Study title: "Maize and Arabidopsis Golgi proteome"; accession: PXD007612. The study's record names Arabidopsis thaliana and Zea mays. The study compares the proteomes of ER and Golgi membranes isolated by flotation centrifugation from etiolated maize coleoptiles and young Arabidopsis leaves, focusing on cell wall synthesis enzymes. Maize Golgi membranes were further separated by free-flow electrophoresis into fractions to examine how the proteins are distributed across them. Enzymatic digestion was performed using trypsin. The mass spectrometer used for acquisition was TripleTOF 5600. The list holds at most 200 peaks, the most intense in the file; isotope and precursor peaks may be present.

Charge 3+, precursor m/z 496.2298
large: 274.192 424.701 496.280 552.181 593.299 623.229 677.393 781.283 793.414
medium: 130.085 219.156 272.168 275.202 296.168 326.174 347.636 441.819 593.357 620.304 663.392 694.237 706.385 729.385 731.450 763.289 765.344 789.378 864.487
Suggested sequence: AM(ox)ADM(ox)AASLGFDVR (probable)
Formula: C61H99N17O22S2; Calculated mass: 1485.6592 Da; Matched intensity: 56%; Bond coverage: 6 of 13; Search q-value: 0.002; Order not shown by the fragments: A1-M5, G10-D12, V13-R14
Assigned peaks:
m/z 593.299: y5
m/z 274.192: y2
m/z 793.414: y7
m/z 552.181: b5
m/z 623.229: b6
m/z 781.283: b8
m/z 706.385: y6
m/z 694.237: b7
m/z 763.289: b8-H2O